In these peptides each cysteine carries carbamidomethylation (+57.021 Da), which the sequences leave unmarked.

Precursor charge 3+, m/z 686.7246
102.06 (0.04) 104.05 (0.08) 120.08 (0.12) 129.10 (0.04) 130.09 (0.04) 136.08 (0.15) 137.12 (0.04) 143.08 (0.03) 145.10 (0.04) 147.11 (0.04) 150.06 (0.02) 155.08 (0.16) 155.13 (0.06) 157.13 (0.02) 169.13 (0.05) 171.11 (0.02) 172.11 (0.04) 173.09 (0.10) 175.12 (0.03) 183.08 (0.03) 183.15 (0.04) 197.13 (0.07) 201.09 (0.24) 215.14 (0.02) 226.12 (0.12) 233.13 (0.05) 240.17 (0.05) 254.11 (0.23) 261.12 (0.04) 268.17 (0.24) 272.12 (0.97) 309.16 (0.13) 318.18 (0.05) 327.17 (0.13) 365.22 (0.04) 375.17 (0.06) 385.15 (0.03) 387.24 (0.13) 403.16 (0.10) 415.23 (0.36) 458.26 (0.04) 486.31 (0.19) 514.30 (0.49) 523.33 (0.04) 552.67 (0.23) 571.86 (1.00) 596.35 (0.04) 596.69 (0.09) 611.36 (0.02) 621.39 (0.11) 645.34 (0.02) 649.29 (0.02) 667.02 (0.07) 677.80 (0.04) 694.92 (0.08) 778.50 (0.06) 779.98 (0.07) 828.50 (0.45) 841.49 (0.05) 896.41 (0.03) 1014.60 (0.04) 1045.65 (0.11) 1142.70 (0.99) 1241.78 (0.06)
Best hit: EAAMPGLFVPPVAPRPPALK
Probability correct: 0.99
Elemental formula: C97H156N24O23S; Monoisotopic mass: 2057.1496 Da; Source protein: SH3 domain-binding protein 2 (SH3BP2, P78314); Stretches of unproven order: E1-A2, G6-L7, P11-A13, P14-L19
Matched peaks: 147.11 = y1, 778.50 = y7, 1045.65 = y10, 523.33 = y10^2, 1142.70 = y11, 571.86 = y11^2, 1241.78 = y12, 621.39 = y12^2, 694.92 = y13^2, 779.98 = y15^2, 828.50 = y16^2, 596.35 = y17^3, 201.09 = b2, 272.12 = b3, 403.16 = b4, 129.10 = y1-H2O, 130.09 = y1-NH3, 183.08 = b2-H2O, 254.11 = b3-H2O, 385.15 = b4-H2O, 102.06 = a1, 173.09 = a2, 375.17 = a4, 143.08 = int(AA), 155.08 = int(PG), 169.13 = int(VP-CO), 171.11 = int(GL), 197.13 = int(VP), 268.17 = int(PGL), 318.18 = int(GLF), 365.22 = int(PPVA), 415.23 = int(PGLF), 514.30 = int(PGLFV), 611.36 = int(PGLFVP), 104.05 = M immonium, 120.08 = F immonium

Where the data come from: This sample is of Homo sapiens origin. Sample details: material: cells; strain: 143B.TK- and its rho0 derivative (mixed); method: SILAC labelling, Q Exactive; silac mix: rho0 cells versus parental 143B.TK- cells. The protein sample was treated with trypsin for digestion. Fragmentation was carried out by HCD.